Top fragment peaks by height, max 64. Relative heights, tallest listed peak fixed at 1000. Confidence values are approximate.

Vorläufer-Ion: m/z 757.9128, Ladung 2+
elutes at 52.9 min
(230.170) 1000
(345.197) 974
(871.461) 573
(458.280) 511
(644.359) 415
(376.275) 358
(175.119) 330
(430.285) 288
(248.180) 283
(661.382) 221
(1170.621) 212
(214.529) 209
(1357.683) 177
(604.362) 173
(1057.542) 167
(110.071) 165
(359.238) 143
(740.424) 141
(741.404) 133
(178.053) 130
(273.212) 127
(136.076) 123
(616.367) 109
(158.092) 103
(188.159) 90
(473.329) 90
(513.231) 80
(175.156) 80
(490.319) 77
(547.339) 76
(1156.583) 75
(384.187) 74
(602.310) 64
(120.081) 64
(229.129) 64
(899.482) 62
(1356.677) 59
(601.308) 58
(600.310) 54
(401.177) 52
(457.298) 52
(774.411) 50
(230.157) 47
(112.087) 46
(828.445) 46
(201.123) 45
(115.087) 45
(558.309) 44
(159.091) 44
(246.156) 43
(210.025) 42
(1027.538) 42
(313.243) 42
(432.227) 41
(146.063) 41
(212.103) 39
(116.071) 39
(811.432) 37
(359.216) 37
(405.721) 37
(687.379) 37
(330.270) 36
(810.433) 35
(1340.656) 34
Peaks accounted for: 175.119 (y1), 246.156 (y2), 359.238 (y3), 687.379 (y6), 774.411 (y7), 871.461 (y8), 1057.542 (y9), 1170.621 (y10), 345.197 (b1), 458.280 (b2), 644.359 (b3), 828.445 (b5), 899.482 (b6), 1027.538 (b7), 1156.583 (b8), 158.092 (y1-NH3), 229.129 (y2-NH3), 810.433 (b5-H2O), 430.285 (a2), 616.367 (a3), 384.187 (int(PSAQ)), 513.231 (int(PSAQE)), 112.087 (imm. R-NH3), 159.091 (imm. W), 230.170 (tag ion), 811.432 (b5-H2O M+1)
Top hit: [TMT6plex]-DIWPSAQEIAR, 0.99
Elemental formula: C65[13C]4H108N17[15N]O20
Calculated mass: 1513.8092 Da
Precursor mass error: +1.2 ppm
Share of listed intensity explained: 61%
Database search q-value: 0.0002
Neutral mass: 1513.811 Da
Order taken from the database: none

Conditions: Digestion of the proteins employed trypsin.